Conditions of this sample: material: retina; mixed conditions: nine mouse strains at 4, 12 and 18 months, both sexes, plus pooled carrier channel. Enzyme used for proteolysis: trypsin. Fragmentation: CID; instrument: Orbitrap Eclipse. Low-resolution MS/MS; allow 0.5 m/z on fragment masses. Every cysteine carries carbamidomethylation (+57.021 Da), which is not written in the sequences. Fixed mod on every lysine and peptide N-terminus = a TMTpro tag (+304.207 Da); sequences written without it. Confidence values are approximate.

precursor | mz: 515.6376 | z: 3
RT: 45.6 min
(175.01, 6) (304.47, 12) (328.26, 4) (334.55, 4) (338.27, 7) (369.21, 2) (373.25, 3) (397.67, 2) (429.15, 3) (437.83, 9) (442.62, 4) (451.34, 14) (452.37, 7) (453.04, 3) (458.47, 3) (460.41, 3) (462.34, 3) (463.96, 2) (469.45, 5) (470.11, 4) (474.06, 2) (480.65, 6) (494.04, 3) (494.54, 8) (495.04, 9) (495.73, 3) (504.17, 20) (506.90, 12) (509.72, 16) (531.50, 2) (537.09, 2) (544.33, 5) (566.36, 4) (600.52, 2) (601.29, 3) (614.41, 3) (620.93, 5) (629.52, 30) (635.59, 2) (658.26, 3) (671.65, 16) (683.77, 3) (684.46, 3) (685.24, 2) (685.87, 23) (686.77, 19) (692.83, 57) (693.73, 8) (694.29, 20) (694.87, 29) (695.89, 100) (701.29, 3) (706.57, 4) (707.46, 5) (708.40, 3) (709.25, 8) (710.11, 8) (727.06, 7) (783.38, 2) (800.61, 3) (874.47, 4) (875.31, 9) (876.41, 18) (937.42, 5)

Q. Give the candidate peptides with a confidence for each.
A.
- FRHENVIGIR	99%

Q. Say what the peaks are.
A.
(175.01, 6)[y1] (304.47, 12)[none] (328.26, 4)[none] (334.55, 4)[none] (338.27, 7)[none] (369.21, 2)[none] (373.25, 3)[none] (397.67, 2)[none] (429.15, 3)[none] (437.83, 9)[b4²⁺] (442.62, 4)[none] (451.34, 14)[none] (452.37, 7)[none] (453.04, 3)[none] (458.47, 3)[none] (460.41, 3)[none] (462.34, 3)[none] (463.96, 2)[none] (469.45, 5)[y8²⁺] (470.11, 4)[none] (474.06, 2)[none] (480.65, 6)[none] (494.04, 3)[none] (494.54, 8)[none] (495.04, 9)[b5²⁺] (495.73, 3)[none] (504.17, 20)[none] (506.90, 12)[none] (509.72, 16)[p-H2O³⁺] (531.50, 2)[none] (537.09, 2)[none] (544.33, 5)[b6²⁺] (566.36, 4)[none] (600.52, 2)[none] (601.29, 3)[none] (614.41, 3)[none] (620.93, 5)[none] (629.52, 30)[b8²⁺] (635.59, 2)[none] (658.26, 3)[none] (671.65, 16)[y6] (683.77, 3)[none] (684.46, 3)[none] (685.24, 2)[none] (685.87, 23)[b9²⁺] (686.77, 19)[none] (692.83, 57)[none] (693.73, 8)[none] (694.29, 20)[none] (694.87, 29)[none] (695.89, 100)[none] (701.29, 3)[none] (706.57, 4)[none] (707.46, 5)[none] (708.40, 3)[none] (709.25, 8)[none] (710.11, 8)[none] (727.06, 7)[none] (783.38, 2)[none] (800.61, 3)[y7] (874.47, 4)[b4] (875.31, 9)[none] (876.41, 18)[none] (937.42, 5)[y8]

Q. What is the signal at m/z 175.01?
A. Peak m/z 175.01 -> y1: the last residue (R), charge 1+.